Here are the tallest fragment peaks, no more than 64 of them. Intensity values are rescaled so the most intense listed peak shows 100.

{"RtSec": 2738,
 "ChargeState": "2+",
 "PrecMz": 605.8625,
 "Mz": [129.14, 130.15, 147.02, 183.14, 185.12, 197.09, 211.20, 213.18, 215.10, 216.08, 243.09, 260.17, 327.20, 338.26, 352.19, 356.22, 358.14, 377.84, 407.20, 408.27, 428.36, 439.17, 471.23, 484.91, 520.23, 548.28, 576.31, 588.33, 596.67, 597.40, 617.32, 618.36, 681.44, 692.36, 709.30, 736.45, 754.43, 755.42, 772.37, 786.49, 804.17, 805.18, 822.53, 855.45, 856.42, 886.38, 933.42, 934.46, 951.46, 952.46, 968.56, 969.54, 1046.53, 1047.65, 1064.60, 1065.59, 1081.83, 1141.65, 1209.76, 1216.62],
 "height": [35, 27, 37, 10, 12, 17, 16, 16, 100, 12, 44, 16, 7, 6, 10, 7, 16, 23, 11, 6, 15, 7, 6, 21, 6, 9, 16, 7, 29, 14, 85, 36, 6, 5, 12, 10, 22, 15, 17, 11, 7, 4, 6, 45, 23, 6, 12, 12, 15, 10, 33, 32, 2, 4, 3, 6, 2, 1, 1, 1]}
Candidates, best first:
1. EIITHPLFIK (confidence 0.99)
PTMs: none
Formula: C59H95N13O14
Monoisotopic mass: 1209.7121 Da
Matched intensity: 67%
Cleavages seen: 8 of 9
Source protein: Propionyl-CoA carboxylase alpha chain, mitochondrial (pcca.L, A0A1L8HH71)
Observed mass: 1209.710 Da
Order taken from the database: E1-I2
Ion assignments:
| m/z | ion |
|---|---|
| 147.02 | y1 |
| 260.17 | y2 |
| 407.20 | y3 |
| 520.23 | y4 |
| 617.32 | y5 |
| 754.43 | y6 |
| 377.84 | y6^2+ |
| 855.45 | y7 |
| 428.36 | y7^2+ |
| 968.56 | y8 |
| 484.91 | y8^2+ |
| 243.09 | b2 |
| 356.22 | b3 |
| 951.46 | b8 |
| 129.14 | y1-18 |
| 736.45 | y6-18 |
| 338.26 | b3-18 |
| 439.17 | b4-18 |
| 576.31 | b5-18 |
| 786.49 | b7-18 |
| 933.42 | b8-18 |
| 1046.53 | b9-18 |
| 215.10 | a2 |
| 596.67 | precursor-18^2+ |
| 618.36 | y5 isotope |
| 856.42 | y7 isotope |
| 952.46 | b8 isotope |

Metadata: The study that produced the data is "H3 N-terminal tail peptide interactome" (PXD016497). Biological source: Xenopus laevis. Recorded for this sample: material: egg extract; extract: biotinylated H3.3 N-terminal tail peptide pull-down, streptavidin beads. The protease here was trypsin. Spectra from Orbitrap Fusion, fragmentation method HCD. Fragment masses are of low resolution, good to about 0.5 m/z.